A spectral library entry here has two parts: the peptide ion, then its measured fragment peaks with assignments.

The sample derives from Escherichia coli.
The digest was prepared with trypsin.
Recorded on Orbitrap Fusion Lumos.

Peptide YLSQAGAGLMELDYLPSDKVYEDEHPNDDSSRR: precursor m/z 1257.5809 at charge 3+
mz 136.076 intensity 23 "imm Y"
mz 175.119 intensity 18 "y1"
mz 216.098 intensity 17 "internal-SQ"
mz 249.159 intensity 51 "a2"
mz 277.154 intensity 38 "b2"
mz 287.135 intensity 11 "internal-SQA"
mz 364.186 intensity 14 "b3"
mz 400.219 intensity 9 "internal-LSQA"
mz 428.214 intensity 7 "internal-PSDK"
mz 473.720 intensity 21 "y8++"
mz 492.244 intensity 11 "b4"
mz 505.283 intensity 31 "y4"
mz 518.261 intensity 8
mz 542.250 intensity 20 "y9++"
mz 563.282 intensity 21 "b5"
mz 606.771 intensity 25 "y10++"
mz 620.310 intensity 34
mz 664.284 intensity 11 "y11++"
mz 664.786 intensity 13 "y11++ 13C"
mz 691.339 intensity 8 "b7"
mz 729.307 intensity 7
mz 810.338 intensity 15 "y13++"
mz 859.871 intensity 9 "y14++"
mz 861.448 intensity 8 "b9"
mz 923.918 intensity 38 "y15++"
mz 946.435 intensity 20 "y8"
mz 1064.972 intensity 13
mz 1070.156 intensity 9
mz 1070.820 intensity 7
mz 1073.475 intensity 66 "y18++"
mz 1083.497 intensity 9 "y9"
mz 1094.168 intensity 15
mz 1130.016 intensity 16 "y19++"
mz 1137.189 intensity 7
mz 1160.194 intensity 12
mz 1165.532 intensity 8 "y31+++"
mz 1165.864 intensity 32 "y31+++ 13C"
mz 1202.544 intensity 8 "y20-H2O++"
mz 1211.547 intensity 60 "y20++"
mz 1246.235 intensity 9
mz 1251.573 intensity 8 "precursor-H2O+++"
mz 1251.908 intensity 21 "precursor-NH3+++"
mz 1260.557 intensity 7 "y21-NH3++"
mz 1269.061 intensity 28 "y21++"
mz 1291.656 intensity 9
mz 1325.604 intensity 22 "y22++"
mz 1381.620 intensity 11 "y23-NH3++"
mz 1390.122 intensity 22 "y23++"
mz 1455.646 intensity 37 "y24++"
mz 1456.146 intensity 72 "y24++ 13C"
mz 1512.192 intensity 11 "y25++"
mz 1512.688 intensity 22 "y25++ 13C"
mz 1531.689 intensity 7 "y26-H2O++"
mz 1540.695 intensity 45 "y26++"
mz 1567.707 intensity 7 "b28-NH3++"
mz 1576.215 intensity 18 "b28++"
mz 1596.225 intensity 15 "y28-NH3++"
mz 1604.726 intensity 41 "y28++"
mz 1605.228 intensity 100 "y28++ 13C"
mz 1632.239 intensity 9
mz 1640.244 intensity 25 "y29++"
mz 1640.746 intensity 58 "y29++ 13C"
mz 1696.264 intensity 7
mz 1748.292 intensity 27
Conf.: very high